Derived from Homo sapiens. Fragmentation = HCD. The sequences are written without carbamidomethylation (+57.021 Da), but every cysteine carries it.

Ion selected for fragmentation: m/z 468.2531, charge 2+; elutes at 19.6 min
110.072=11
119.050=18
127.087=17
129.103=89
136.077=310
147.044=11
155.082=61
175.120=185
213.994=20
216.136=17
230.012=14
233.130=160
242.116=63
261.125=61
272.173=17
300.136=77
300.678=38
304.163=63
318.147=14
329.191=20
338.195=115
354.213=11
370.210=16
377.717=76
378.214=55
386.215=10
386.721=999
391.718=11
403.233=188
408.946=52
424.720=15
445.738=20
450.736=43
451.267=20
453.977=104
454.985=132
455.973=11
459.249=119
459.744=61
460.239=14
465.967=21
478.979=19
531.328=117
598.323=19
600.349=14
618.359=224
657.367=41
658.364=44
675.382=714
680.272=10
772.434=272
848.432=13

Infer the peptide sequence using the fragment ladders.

The neutral mass is 934.492 Da for the 2+ precursor at m/z 468.2531.

For the y series, read from the C-terminus and start from water plus a proton (19.018):
y1 175.120: +156.102 = R
y2 304.163: +129.043 = E
y3 403.233: +99.070 = V
y4 531.328: +128.095 = K
y5 618.359: +87.031 = S
y6 675.382: +57.023 = G
y7 772.434: +97.052 = P
Remainder from the last y ion to MH+: 163.06 = Y

Stepping through the b ions from the N-terminus, beginning from a proton (1.007):
b2 261.125: +260.118 = a mass that would fit L/I + M(+15.99), or P + Y
b3 318.147: +57.022 = G

Peptide matched to the spectrum: YPGSKVER, computed mass 934.487 Da.

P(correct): 0.99
Ions assigned:
  175.120 y1
  304.163 y2
  403.233 y3
  531.328 y4
  618.359 y5
  675.382 y6
  338.195 y6++
  772.434 y7
  386.721 y7++
  261.125 b2
  318.147 b3
  600.349 y5-H2O
  300.678 y5-H2O++
  657.367 y6-H2O
  329.191 y6-H2O++
  377.717 y7-H2O++
  300.136 b3-H2O
  233.130 a2
  459.249 parent-H2O++
  459.744 parent-NH3++
  127.087 internal PG-CO
  155.082 internal PG
  216.136 internal SK
  242.116 internal PGS
  370.210 internal PGSK
  598.323 internal PGSKVE
  136.077 Imm-Y